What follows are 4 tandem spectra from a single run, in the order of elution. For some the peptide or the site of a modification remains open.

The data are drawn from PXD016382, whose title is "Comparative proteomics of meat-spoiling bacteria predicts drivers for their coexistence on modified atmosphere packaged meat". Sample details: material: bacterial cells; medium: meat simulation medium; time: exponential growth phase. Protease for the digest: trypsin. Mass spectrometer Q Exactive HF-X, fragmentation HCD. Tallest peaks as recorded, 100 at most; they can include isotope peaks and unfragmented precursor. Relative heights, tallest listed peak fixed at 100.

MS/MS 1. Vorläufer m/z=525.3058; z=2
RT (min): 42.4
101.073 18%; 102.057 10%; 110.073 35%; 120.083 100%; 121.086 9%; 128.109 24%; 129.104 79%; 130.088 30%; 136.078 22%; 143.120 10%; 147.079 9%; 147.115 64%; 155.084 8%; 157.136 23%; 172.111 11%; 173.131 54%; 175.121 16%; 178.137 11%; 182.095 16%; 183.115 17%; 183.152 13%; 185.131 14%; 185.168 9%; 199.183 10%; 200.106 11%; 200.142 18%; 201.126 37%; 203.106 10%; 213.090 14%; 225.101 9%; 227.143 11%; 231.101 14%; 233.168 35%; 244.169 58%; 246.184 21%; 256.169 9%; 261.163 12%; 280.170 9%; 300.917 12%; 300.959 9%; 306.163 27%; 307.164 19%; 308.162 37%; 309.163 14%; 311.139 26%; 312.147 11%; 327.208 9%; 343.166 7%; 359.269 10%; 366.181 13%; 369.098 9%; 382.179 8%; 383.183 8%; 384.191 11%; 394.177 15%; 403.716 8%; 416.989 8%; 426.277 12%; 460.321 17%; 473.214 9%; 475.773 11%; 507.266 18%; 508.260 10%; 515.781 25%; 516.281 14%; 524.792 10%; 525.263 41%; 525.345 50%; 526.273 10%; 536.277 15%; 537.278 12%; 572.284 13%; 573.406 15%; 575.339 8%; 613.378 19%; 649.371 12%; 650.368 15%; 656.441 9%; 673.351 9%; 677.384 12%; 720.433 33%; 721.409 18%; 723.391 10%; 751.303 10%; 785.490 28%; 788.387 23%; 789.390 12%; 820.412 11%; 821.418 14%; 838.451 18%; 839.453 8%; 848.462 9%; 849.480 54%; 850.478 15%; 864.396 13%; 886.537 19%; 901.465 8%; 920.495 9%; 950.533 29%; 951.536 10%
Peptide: VTEM[Oxidation]LTLVK - 99%
Modifications: oxidation on M4
Calculated monoisotopic mass: 1048.5838 Da
Precursor mass error: +12.6 ppm
Intensity explained: 31%
Bond coverage: 8 of 8
Explained peaks:
102.057: E immonium
129.104: y1-H2O
130.088: y1-NH3
147.115: y1
173.131: a2
183.115: b2-H2O
201.126: b2
246.184: y2
359.269: y3
460.321: y4
475.773: y8^2+
572.284: b5-H2O
573.406: y5
656.441: y6-CH4SO
720.433: y6
785.490: y7-CH4SO
849.480: y7
850.478: y7 iso1
886.537: y8-CH4SO
950.533: y8
951.536: y8 iso1

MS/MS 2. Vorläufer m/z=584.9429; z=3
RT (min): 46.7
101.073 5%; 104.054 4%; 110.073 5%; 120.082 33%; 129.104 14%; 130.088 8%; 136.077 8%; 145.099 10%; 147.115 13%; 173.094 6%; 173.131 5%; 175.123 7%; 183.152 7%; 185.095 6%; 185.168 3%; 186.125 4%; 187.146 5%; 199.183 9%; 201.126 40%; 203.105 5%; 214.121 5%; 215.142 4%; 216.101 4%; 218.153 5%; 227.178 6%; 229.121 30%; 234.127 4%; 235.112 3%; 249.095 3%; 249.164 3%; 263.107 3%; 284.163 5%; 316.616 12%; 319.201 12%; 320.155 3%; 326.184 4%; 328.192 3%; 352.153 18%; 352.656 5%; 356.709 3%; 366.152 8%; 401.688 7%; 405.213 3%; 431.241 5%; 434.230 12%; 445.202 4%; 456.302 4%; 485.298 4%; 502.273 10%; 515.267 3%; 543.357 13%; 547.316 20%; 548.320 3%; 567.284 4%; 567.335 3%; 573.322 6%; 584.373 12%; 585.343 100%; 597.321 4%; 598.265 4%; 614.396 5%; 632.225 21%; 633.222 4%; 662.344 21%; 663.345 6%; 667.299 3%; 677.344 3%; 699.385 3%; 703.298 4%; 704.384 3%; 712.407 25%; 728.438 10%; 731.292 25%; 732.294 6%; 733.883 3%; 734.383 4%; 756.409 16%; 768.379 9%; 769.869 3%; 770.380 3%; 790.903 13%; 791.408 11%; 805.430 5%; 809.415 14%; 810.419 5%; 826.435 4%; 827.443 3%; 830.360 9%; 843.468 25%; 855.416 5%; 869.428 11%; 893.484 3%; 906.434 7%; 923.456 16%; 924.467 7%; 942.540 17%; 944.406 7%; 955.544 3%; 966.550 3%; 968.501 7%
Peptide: TM[Oxidation]MHDVVNFDLDTAK - 65%; else TMM[Oxidation]HDVVNFDLDTAK - 30%
Explained peaks (best match):
104.054: M immonium
110.073: H immonium
120.082: F immonium
129.104: y1-H2O
130.088: y1-NH3
147.115: y1
185.095: b2-CH4SO
201.126: y2-NH3
218.153: y2
249.095: b2
316.616: b5^2+
319.201: y3
366.152: b6^2+
405.213: y7^2+
434.230: y4
445.202: internal DLDT
547.316: y5
548.320: y5 iso1
632.225: b5
633.222: b5 iso1
662.344: y6
663.345: y6 iso1
667.299: b6-CH4SO
703.298: a6
731.292: b6
732.294: b6 iso1
809.415: y7
810.419: y7 iso1
830.360: b7
906.434: y8-NH3
923.456: y8
924.467: y8 iso1
944.406: b8
Likely interfering peptide: DLVDNAPSIVK, charge 2, m/z 585.83; its peaks: b2 229.121, b3 328.192, y5 543.357, y6 614.396, y7 728.438, y8 843.468, y9 942.540

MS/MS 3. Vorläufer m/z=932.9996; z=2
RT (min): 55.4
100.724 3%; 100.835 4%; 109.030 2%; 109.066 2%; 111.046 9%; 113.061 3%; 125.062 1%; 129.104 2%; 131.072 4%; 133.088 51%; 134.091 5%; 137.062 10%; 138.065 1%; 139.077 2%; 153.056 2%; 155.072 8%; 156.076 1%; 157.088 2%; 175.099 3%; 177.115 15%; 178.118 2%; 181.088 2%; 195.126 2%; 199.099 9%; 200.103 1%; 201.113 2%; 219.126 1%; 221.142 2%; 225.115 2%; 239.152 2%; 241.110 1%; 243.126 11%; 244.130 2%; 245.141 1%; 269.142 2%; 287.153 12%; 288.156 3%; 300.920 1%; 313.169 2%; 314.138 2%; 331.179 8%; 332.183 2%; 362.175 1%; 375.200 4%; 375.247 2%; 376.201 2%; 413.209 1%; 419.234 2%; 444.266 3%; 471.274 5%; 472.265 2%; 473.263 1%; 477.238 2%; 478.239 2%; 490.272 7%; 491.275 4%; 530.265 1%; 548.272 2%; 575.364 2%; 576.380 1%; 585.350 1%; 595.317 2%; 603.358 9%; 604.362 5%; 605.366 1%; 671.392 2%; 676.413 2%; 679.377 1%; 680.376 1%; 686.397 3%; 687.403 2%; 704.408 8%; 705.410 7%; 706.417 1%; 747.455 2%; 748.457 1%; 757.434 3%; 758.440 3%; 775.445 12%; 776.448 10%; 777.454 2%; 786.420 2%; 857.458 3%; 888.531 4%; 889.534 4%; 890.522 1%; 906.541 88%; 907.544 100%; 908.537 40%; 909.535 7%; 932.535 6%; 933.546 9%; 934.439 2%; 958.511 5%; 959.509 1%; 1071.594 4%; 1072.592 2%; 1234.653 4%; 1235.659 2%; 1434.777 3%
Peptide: ETTVSLYLTADSLPQAR - 90%
Modifications: none
Calculated monoisotopic mass: 1863.9578 Da
Precursor mass error: +14.4 ppm
Intensity explained: 6%
Bond coverage: 8 of 16
Explained peaks:
314.138: b3-H2O
413.209: b4-H2O
471.274: y4
671.392: y6
786.420: y7
857.458: y8
958.511: y9
959.509: y9 iso1
1071.594: y10
1072.592: y10 iso1
1234.653: y11
1235.659: y11 iso1
1434.777: y13

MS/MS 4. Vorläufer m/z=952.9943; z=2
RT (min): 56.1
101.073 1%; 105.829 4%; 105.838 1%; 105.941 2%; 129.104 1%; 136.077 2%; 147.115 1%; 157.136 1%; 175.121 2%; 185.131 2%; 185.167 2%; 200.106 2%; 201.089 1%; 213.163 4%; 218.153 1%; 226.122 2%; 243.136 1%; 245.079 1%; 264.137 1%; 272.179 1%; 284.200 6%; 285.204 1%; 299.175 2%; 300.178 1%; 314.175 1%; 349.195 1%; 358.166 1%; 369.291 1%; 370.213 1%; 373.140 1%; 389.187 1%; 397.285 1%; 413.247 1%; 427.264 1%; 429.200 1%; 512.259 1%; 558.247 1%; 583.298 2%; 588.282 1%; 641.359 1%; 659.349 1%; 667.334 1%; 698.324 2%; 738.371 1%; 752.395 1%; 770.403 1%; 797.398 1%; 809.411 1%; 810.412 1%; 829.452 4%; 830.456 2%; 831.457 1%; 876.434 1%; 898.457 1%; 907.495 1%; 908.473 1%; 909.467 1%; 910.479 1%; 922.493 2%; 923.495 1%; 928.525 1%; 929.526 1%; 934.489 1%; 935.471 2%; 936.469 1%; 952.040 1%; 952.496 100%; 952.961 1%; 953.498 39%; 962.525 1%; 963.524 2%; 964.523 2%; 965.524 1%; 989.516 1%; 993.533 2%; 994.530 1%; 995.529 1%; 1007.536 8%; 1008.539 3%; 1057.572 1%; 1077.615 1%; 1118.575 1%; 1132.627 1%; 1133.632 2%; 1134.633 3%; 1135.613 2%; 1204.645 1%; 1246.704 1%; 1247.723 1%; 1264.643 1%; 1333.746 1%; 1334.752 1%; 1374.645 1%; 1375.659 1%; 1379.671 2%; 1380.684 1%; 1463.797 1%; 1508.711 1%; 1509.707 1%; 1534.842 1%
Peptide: VLALEDEQPIVDAYMAK - 90%
Modifications: none
Calculated monoisotopic mass: 1903.9601 Da
Precursor mass error: +7.3 ppm
Intensity explained: 19%
Bond coverage: 15 of 16
Explained peaks:
101.073: Q immonium
129.104: y1-H2O
136.077: Y immonium
147.115: y1
185.167: a2
213.163: b2
218.153: y2
284.200: b3
285.204: b3 iso1
314.175: internal ALE
349.195: y3
358.166: internal LED
369.291: a4
373.140: internal DEQ
397.285: b4
429.200: internal ALED
512.259: y4
583.298: y5
641.359: b6
659.349: internal PIVDAY
698.324: y6
752.395: b7-H2O
770.403: b7
797.398: y7
898.457: b8
910.479: y8
989.516: y9-H2O
1007.536: y9
1008.539: y9 iso1
1118.575: y10-NH3
1264.643: y11
1379.671: y12
1380.684: y12 iso1
1508.711: y13
1509.707: y13 iso1
Likely interfering peptide: AQVAAESLGLGSVTMAGALR, charge 2, m/z 951.52; its peaks: y1 175.121, b2 200.106, b3 299.175, b4 370.213, y10 962.525, y12 1132.627